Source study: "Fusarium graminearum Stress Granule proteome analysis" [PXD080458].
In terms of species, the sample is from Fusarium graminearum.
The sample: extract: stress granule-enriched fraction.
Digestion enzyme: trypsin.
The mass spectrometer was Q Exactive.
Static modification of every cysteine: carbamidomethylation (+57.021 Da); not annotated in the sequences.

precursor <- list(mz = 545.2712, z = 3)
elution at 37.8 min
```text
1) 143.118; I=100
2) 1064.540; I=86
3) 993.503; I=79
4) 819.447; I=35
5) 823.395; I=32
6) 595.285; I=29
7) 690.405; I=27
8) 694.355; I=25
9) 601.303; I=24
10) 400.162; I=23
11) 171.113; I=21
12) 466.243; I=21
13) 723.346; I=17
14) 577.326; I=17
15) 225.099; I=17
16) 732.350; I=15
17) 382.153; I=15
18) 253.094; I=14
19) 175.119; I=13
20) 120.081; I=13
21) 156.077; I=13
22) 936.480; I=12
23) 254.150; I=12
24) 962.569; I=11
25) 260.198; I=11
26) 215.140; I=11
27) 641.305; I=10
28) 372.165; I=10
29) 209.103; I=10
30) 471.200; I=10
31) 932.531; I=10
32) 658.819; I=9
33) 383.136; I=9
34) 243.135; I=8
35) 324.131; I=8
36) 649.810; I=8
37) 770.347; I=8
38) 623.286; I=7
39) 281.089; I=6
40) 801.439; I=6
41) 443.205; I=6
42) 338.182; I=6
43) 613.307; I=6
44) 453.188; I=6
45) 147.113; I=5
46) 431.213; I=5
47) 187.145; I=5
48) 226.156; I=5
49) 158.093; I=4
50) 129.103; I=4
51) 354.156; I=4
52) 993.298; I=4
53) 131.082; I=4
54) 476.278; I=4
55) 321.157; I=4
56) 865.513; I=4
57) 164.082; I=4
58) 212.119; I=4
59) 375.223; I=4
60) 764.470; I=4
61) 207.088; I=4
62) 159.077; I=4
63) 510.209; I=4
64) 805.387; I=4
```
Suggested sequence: AVFN(+0.98)HAGLEVEQYR [high, 99%]
Elemental formula: C73H108N20O23; Precursor mass error: +1.3 ppm; Explained intensity: 70%; Bond coverage: 12 of 13; From protein: Aspartate aminotransferase (FUG_LOCUS296850, A0A4U9FAG3); Measured neutral mass: 1632.792 Da
Fragment matches:
```text
1) 143.118; I=100 "a2"
2) 1064.540; I=86 "y9"
3) 993.503; I=79 "y8"
4) 819.447; I=35 "?"
5) 823.395; I=32 "y6"
6) 595.285; I=29 "y4"
7) 690.405; I=27 "?"
8) 694.355; I=25 "y5"
9) 601.303; I=24 "y10^2"
10) 400.162; I=23 "int. FN(+0.98)H"
11) 171.113; I=21 "b2"
12) 466.243; I=21 "y3"
13) 723.346; I=17 "y12-18^2"
14) 577.326; I=17 "?"
15) 225.099; I=17 "int. N(+0.98)H-28"
16) 732.350; I=15 "y12^2"
17) 382.153; I=15 "?"
18) 253.094; I=14 "int. N(+0.98)H"
19) 175.119; I=13 "y1"
20) 120.081; I=13 "F immonium"
21) 156.077; I=13 "?"
22) 936.480; I=12 "y7"
23) 254.150; I=12 "?"
24) 962.569; I=11 "?"
25) 260.198; I=11 "?"
26) 215.140; I=11 "int. LE-28"
27) 641.305; I=10 "b6"
28) 372.165; I=10 "?"
29) 209.103; I=10 "int. HA"
30) 471.200; I=10 "int. FN(+0.98)HA"
31) 932.531; I=10 "?"
32) 658.819; I=9 "y11^2"
33) 383.136; I=9 "?"
34) 243.135; I=8 "int. LE"
35) 324.131; I=8 "int. N(+0.98)HA"
36) 649.810; I=8 "y11-18^2"
37) 770.347; I=8 "?"
38) 623.286; I=7 "?"
39) 281.089; I=6 "?"
40) 801.439; I=6 "?"
41) 443.205; I=6 "?"
42) 338.182; I=6 "y2"
43) 613.307; I=6 "a6"
44) 453.188; I=6 "?"
45) 147.113; I=5 "?"
46) 431.213; I=5 "?"
47) 187.145; I=5 "?"
48) 226.156; I=5 "?"
49) 158.093; I=4 "y1-17"
50) 129.103; I=4 "?"
51) 354.156; I=4 "?"
52) 993.298; I=4 "?"
53) 131.082; I=4 "?"
54) 476.278; I=4 "?"
55) 321.157; I=4 "b6^2"
56) 865.513; I=4 "?"
57) 164.082; I=4 "?"
58) 212.119; I=4 "?"
59) 375.223; I=4 "?"
60) 764.470; I=4 "?"
61) 207.088; I=4 "?"
62) 159.077; I=4 "?"
63) 510.209; I=4 "?"
64) 805.387; I=4 "y6-18"
```